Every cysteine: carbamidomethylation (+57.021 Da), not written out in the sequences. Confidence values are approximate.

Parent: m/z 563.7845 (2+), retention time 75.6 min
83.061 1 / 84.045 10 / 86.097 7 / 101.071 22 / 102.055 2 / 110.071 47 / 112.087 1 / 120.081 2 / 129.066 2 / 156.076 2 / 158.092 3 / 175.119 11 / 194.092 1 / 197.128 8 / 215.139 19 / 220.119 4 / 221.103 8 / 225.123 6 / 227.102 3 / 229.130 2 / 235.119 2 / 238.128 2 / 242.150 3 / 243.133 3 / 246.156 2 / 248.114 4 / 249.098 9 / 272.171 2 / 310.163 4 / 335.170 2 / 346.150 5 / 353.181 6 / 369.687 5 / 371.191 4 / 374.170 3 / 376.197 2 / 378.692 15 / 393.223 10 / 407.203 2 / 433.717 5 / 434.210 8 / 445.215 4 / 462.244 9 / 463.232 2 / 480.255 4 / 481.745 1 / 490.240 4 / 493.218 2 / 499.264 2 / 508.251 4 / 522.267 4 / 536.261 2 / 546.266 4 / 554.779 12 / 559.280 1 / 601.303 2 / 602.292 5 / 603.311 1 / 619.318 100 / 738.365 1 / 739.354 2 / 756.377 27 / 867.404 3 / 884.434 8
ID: ELQHPEFAR
Confidence: 99%
Modifications: none
Chemical formula: C50H75N15O15
Monoisotopic mass: 1125.5567 Da
Matched intensity: 83%
Bonds covered: 8 of 8
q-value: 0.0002
Protein: Scinderin (Scin, Q60604)
Location: 4-12
Neutral mass: 1125.554 Da
Specificity: one end was not made by the enzyme
Order not shown by the fragments: none
Peaks accounted for:
m/z 619.318: y5
m/z 110.071: imm(H)
m/z 756.377: y6
m/z 101.071: imm(Q)
m/z 215.139: a2
m/z 378.692: y6(2+)
m/z 554.779: precursor-H2O(2+)
m/z 175.119: y1
m/z 84.045: imm(E-H2O)
m/z 393.223: y3
m/z 884.434: y7
m/z 434.210: y7-NH3(2+)
m/z 86.097: imm(L/I)
m/z 225.123: b2-H2O
m/z 353.181: b3-H2O
m/z 433.717: y7-H2O(2+)
m/z 602.292: y5-NH3
m/z 369.687: y6-H2O(2+)
m/z 522.267: y4
m/z 490.240: b4-H2O
m/z 371.191: b3
m/z 310.163: y5(2+)
m/z 480.255: a4
m/z 508.251: b4
m/z 242.150: internal LQ
m/z 243.133: b2
m/z 867.404: y7-NH3
m/z 374.170: internal PEF
m/z 158.092: y1-NH3
m/z 227.102: internal PE
m/z 120.081: imm(F)
m/z 499.264: y8(2+)
m/z 102.055: a1
m/z 235.119: internal HP
m/z 376.197: y3-NH3
m/z 246.156: y2
m/z 739.354: y6-NH3
m/z 601.303: y5-H2O
m/z 229.130: y2-NH3
m/z 112.087: imm(R-NH3)
m/z 738.365: y6-H2O

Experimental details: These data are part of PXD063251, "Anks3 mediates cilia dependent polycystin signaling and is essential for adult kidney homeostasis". Sample organism: Mus musculus. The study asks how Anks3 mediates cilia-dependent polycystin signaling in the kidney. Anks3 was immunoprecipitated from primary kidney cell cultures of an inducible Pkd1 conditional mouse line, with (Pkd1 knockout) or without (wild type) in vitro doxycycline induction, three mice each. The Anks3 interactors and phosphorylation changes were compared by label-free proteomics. Protein cleavage by trypsin. Spectrometer: Q Exactive Plus.